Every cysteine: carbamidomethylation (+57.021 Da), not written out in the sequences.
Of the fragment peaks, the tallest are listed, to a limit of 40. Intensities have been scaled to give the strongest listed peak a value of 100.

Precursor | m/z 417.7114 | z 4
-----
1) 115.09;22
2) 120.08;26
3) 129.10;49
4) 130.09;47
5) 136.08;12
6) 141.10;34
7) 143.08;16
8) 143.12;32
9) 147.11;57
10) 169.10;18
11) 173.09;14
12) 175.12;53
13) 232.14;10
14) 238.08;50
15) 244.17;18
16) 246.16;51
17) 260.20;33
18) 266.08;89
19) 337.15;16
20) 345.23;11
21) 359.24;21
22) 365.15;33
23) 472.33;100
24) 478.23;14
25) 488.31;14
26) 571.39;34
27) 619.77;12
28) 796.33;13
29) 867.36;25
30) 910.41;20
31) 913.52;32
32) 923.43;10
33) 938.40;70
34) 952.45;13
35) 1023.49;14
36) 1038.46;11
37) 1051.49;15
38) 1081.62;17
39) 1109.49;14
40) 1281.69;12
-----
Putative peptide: AAEDHREEIEEVLK
Probability correct: 99%
Lower-ranked matches: nothing close
Elemental formula: C70H114N20O27
Calculated monoisotopic mass: 1666.8162 Da
Precursor error: +0.2 ppm
Intensity explained: 32%
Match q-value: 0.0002
Source protein: Cell division protein FtsZ (ftsZ, A0ABY3Z883)
Position in protein: 78-91
Neutral mass: 1666.816 Da
Residues the ladder does not order: E3-D4, H5-E8, E11-V12
Matched peaks: 115.09: a2, 129.10: y1-H2O, 130.09: y1-NH3, 143.08: b2, 147.11: y1, 260.20: y2, 488.31: y4, 910.41: a8, 938.40: b8, 1023.49: a9, 1051.49: b9, 1281.69: y10

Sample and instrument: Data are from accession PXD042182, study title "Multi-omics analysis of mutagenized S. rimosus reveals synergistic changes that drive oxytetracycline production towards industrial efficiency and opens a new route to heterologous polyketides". Sample from Streptomyces rimosus subsp. rimosus. Sample conditions: material: cells. enzyme=trypsin. Spectra from Q Exactive HF. These are deconvoluted peaks, so an ion of higher charge, the precursor included, can appear at its 1+ m/z.